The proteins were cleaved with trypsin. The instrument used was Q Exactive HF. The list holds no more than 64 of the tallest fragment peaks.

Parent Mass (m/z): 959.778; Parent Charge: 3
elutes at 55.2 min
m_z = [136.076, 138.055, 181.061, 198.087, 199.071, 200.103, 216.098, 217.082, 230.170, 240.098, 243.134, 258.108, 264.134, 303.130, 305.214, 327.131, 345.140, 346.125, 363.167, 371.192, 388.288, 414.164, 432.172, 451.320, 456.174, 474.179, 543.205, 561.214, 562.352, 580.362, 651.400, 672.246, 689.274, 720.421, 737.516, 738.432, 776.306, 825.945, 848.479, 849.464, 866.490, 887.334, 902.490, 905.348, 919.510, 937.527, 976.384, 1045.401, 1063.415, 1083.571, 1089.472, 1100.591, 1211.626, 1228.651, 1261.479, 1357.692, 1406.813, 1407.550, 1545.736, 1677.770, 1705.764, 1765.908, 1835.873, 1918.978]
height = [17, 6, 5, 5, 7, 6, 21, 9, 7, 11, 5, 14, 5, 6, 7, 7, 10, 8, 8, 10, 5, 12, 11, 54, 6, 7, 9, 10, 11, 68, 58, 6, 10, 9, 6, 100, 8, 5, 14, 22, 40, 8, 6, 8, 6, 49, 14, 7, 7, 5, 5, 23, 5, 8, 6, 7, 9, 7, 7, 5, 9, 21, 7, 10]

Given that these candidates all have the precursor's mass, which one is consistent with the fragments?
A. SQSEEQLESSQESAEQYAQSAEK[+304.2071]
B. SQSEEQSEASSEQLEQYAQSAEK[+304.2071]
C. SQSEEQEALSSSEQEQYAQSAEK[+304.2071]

B fits best. Compare the matched b and y ions: 14 for A, 19 for B and 15 for C.

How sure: high
Fragment ions:
- Imm-Y, 136.076
- b2-H2O, 198.087
- b2-NH3, 199.071
- internal AQ, 200.103
- b2, 216.098
- internal SE, 217.082
- internal EQ-H2O, 240.098
- internal LE, 243.134
- internal EQ, 258.108
- b3, 303.130
- whole tag, 305.214
- internal QSE-H2O, 327.131
- internal QSE, 345.140
- internal SEE, 346.125
- internal QYA, 363.167
- internal EQL, 371.192
- b4-H2O, 414.164
- b4, 432.172
- y1, 451.320
- internal QSEE, 474.179
- b5-H2O, 543.205
- b5, 561.214
- y2-H2O, 562.352
- y2, 580.362
- y3, 651.400
- b6-NH3, 672.246
- b6, 689.274
- y4-H2O, 720.421
- y4, 738.432
- b7, 776.306
- y5-H2O, 848.479
- y5-NH3, 849.464
- y5, 866.490
- b8-H2O, 887.334
- b8, 905.348
- y6-H2O, 919.510
- y6, 937.527
- b9, 976.384
- b10-H2O, 1045.401
- b10, 1063.415
- y7-NH3, 1083.571
- y7, 1100.591
- y8-NH3, 1211.626
- y8, 1228.651
- b12-H2O, 1261.479
- y9, 1357.692
- b13, 1407.550